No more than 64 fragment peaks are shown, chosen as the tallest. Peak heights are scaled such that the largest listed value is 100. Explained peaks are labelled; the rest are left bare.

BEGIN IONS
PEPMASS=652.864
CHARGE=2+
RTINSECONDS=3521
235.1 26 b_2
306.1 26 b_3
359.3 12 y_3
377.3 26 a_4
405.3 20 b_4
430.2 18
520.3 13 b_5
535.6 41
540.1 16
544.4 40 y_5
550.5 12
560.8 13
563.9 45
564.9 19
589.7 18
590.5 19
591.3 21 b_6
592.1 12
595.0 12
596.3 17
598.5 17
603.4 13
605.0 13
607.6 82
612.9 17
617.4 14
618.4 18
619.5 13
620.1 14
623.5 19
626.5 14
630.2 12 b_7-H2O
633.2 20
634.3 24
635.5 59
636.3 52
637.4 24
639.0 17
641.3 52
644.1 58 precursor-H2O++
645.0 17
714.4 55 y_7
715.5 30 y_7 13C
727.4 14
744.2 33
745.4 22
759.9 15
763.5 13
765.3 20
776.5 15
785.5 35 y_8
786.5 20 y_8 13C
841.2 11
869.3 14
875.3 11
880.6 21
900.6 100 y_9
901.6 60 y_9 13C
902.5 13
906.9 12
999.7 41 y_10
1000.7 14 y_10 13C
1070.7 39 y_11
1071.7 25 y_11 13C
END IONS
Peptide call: YAAVDAGINALVK
Reliability: 99%
Modifications: none
Formula: C59H97N15O18
Theoretical neutral mass: 1303.7136 Da
Bonds covered: 7 of 12
Neutral mass: 1303.713 Da
Termini: one end was not made by the enzyme
Stretches of unproven order: Y1-A2, G7-I8, N9-A10, L11-K13

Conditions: organism=Clostridioides difficile 050-P50-2011. The sample: material: cells (cytoplasmic proteome); genotype: wild type; treatment: high iron; dose: 15 µM iron; time: exponential growth phase; medium: Clostridium difficile minimal medium (CDMM). Peptides were generated by digestion with trypsin. MS instrument: LTQ Orbitrap Elite | fragmentation: CID. Fragment masses are of low resolution, good to about 0.5 m/z.